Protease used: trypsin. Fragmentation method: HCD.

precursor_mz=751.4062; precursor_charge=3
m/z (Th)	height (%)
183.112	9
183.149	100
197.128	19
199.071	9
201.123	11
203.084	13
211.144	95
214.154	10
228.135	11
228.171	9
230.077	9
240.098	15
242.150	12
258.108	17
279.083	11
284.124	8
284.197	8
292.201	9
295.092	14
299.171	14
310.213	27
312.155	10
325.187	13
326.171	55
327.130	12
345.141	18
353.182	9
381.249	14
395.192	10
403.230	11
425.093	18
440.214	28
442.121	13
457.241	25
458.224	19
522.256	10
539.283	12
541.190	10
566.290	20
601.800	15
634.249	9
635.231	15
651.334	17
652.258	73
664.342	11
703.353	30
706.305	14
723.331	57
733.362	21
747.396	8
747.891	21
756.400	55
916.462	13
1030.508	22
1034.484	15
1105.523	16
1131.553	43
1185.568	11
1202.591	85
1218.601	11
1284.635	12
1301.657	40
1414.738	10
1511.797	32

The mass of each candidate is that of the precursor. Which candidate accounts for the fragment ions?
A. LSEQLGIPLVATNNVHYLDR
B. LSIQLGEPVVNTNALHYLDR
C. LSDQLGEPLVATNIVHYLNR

A = LSEQLGIPLVATNNVHYLDR. b and y ion matches: 15 for A, 7 for B and 1 for C.

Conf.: almost certain
Explained peaks: {"403.230": "y3", "566.290": "y4", "703.353": "y5", "916.462": "y7", "1030.508": "y8", "1131.553": "y9", "1202.591": "y10", "601.800": "y10^2+", "1301.657": "y11", "651.334": "y11^2+", "1414.738": "y12", "1511.797": "y13", "756.400": "y13^2+", "201.123": "b2", "458.224": "b4", "1185.568": "y10-NH3", "1284.635": "y11-NH3", "747.396": "y13-H2O^2+", "747.891": "y13-NH3^2+", "183.112": "b2-H2O", "312.155": "b3-H2O", "440.214": "b4-H2O", "284.197": "internal-LGI", "299.171": "internal-QLG", "310.213": "internal-PLV", "327.130": "internal-SEQ-H2O", "345.141": "internal-SEQ", "381.249": "internal-LGIP"}